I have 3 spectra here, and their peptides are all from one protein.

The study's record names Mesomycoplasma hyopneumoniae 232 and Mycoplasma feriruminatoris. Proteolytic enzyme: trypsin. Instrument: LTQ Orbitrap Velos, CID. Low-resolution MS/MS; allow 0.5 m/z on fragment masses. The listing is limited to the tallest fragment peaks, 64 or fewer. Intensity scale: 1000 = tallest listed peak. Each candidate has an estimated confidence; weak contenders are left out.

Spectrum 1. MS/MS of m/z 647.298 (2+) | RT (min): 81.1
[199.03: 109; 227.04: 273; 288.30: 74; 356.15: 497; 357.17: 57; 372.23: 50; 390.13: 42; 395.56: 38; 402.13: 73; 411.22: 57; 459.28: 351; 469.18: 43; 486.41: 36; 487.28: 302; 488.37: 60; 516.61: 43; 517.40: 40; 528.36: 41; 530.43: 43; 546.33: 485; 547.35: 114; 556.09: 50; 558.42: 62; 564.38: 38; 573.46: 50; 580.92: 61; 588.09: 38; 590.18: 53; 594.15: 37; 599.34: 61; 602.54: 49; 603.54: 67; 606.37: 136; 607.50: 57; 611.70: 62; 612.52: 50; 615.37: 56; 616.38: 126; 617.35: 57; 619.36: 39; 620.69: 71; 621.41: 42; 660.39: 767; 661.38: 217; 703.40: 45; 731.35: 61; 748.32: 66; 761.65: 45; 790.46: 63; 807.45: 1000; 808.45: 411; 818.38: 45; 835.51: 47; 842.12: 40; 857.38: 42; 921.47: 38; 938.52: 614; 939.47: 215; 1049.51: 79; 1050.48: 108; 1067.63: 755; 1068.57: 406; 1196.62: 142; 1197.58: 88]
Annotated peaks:
y2 +IR	288.30
y4 +GN	459.28
y5 +S	546.33
y6 +N	660.39
y7 +F	807.45
y8 +M	938.52
y9 +E	1067.63
y10 +E	1196.62
b2 +PE	227.04
b3 +E	356.15
b4 +M	487.28
b6 +FN	748.32
b7 +S	835.51
y5-H2O	528.36
y7-NH3	790.46
y8-NH3	921.47
y9-H2O	1049.51
y9-NH3	1050.48
b4-H2O	469.18
b5-H2O	616.38
b6-NH3	731.35
b7-NH3	818.38
a2	199.03
a5	606.37
b3 isotope	357.17
b4 isotope	488.37
y5 isotope	547.35
b5-H2O isotope	617.35
y6 isotope	661.38
y7 isotope	808.45
y8 isotope	939.47
y9 isotope	1068.57
y10 isotope	1197.58
Possible sequences:
1) PEEMFNSGNIR, probability 99%

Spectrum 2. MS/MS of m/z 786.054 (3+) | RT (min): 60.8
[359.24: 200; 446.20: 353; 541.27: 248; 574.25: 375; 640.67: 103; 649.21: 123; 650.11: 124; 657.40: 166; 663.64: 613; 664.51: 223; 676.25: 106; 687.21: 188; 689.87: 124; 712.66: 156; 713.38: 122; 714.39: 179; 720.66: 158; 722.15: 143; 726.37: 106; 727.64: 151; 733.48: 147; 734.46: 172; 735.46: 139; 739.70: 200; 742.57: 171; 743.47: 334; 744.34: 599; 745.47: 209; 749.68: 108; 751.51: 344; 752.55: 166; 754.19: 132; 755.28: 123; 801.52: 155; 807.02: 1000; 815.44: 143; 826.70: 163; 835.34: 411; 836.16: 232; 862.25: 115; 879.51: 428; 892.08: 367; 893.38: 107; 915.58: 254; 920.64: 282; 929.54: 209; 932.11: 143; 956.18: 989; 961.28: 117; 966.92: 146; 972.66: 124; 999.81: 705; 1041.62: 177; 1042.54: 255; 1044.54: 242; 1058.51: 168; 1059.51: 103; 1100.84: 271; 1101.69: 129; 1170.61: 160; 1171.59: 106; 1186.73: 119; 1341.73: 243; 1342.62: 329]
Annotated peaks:
y3 +PDK	359.24
y4 +S	446.20
y6 +GA	574.25
y8 +GL	744.34
y9 +A	815.44
y10 +N	929.54
y11 +E	1058.51
y12 +Q	1186.73
y14++ +YQ	739.70
b5	541.27
b7 +PI	751.51
b8 +Q	879.51
b9 +Y	1042.54
b10 +Q	1170.61
b11++ +Q	650.11
b12++ +E	714.39
b14++ +NA	807.02
b15++ +G	835.34
b16++ +L	892.08
b17++ +G	920.64
b18++ +A	956.18
b19++ +S	999.81
y8-H2O	726.37
b7-H2O	733.48
y8 isotope	745.47
b7 isotope	752.55
y11 isotope	1059.51
b10 isotope	1171.59
Possible sequences:
1) LPENSPIQYQQENAGLGASPDK, probability 99%

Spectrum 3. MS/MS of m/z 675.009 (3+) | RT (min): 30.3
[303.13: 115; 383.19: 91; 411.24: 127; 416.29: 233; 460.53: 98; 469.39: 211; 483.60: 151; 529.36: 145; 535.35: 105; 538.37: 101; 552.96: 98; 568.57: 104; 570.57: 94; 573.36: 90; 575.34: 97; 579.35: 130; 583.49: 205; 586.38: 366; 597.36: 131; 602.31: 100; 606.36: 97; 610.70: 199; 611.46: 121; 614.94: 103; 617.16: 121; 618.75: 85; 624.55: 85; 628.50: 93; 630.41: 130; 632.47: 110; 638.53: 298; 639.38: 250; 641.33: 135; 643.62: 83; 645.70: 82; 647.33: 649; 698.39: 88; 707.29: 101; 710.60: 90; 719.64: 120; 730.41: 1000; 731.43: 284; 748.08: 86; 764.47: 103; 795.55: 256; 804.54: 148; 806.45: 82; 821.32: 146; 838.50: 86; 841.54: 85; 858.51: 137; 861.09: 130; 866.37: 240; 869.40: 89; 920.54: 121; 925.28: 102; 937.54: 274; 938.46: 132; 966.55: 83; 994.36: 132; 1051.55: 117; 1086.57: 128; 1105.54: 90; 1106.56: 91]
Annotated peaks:
y2 +QR	303.13
y3 +I	416.29
y4 +L	529.36
y5 +G	586.38
y7 +GS	730.41
y8 +Q	858.51
y11 +GGN	1086.57
y12++ +A	579.35
y13++ +A	614.94
b4	411.24
b8	866.37
b9 +A	937.54
b9++	469.39
b11 +GG	1051.55
b12++ +N	583.49
b13++ +Q	647.33
b16++ +GSG	748.08
b17++ +L	804.54
b18++ +I	861.09
a4	383.19
y7 isotope	731.43
b9 isotope	938.46
Possible sequences:
1) VSSHQQQAAGGNQGSGLIQR, probability 99%

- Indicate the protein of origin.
  Uncharacterized protein (mhp493, Q600G2, Mesomycoplasma hyopneumoniae).